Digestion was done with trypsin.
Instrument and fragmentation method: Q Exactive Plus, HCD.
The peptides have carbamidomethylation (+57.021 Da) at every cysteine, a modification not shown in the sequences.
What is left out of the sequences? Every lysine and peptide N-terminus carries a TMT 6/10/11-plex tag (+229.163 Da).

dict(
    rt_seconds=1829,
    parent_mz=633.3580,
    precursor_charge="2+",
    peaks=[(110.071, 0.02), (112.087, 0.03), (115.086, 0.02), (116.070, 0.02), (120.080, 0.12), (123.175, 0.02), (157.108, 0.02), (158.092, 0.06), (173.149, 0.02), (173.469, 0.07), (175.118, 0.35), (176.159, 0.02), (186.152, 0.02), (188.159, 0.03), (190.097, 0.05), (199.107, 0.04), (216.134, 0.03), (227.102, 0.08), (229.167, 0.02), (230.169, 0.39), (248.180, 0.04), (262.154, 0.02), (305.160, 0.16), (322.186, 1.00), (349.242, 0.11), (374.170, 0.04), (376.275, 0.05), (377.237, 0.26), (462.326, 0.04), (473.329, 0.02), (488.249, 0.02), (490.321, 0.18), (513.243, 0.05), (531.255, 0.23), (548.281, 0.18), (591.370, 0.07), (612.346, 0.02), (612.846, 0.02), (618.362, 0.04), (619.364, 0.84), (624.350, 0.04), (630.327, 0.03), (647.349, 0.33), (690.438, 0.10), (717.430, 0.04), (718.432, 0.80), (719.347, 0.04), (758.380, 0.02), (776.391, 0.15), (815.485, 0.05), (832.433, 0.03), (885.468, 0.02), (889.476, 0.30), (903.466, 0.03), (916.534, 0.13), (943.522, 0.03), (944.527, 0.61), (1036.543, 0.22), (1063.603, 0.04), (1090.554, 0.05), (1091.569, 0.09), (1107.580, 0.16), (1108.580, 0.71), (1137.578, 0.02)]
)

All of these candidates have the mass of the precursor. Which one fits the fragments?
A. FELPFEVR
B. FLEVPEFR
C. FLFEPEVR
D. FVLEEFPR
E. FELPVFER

Option B: FLEVPEFR. Ion matches (b and y): 5 for A, 12 for B, 5 for C, 5 for D and 6 for E.

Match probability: 0.99
Explained peaks:
112.087 → imm(R-NH3)
120.080 → imm(F)
157.108 → y1-H2O
158.092 → y1-NH3
175.118 → y1
199.107 → internal PE-CO
227.102 → internal PE
230.169 → cleaved tag
305.160 → y2-NH3
322.186 → y2
349.242 → a1
374.170 → internal PEF
377.237 → b1
462.326 → a2
490.321 → b2
531.255 → y4-NH3
548.281 → y4
591.370 → a3
619.364 → b3
624.350 → prec-H2O^2
630.327 → y5-NH3
647.349 → y5
690.438 → a4
718.432 → b4
758.380 → y6-H2O
776.391 → y6
815.485 → b5
889.476 → y7
916.534 → a6
944.527 → b6